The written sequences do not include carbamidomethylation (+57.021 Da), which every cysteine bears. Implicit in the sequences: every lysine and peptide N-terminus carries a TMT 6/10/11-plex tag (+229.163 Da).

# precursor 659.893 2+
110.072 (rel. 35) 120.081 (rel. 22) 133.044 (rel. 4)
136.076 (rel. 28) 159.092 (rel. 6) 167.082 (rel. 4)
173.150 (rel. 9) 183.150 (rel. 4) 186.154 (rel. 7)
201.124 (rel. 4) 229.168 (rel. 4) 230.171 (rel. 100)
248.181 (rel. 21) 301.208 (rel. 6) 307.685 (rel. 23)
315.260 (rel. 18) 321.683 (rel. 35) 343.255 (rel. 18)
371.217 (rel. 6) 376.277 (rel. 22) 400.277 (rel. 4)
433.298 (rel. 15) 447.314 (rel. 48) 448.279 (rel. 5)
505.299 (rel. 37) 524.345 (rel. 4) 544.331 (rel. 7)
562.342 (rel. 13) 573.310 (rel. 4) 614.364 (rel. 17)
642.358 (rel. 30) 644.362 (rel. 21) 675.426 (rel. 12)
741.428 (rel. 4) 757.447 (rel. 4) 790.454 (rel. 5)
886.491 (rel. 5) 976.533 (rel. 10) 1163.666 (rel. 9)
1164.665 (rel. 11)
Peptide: not identified

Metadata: The sample comes from Mus musculus. Recorded for this sample: strain: C57BL/6J; material: pancreatic islets.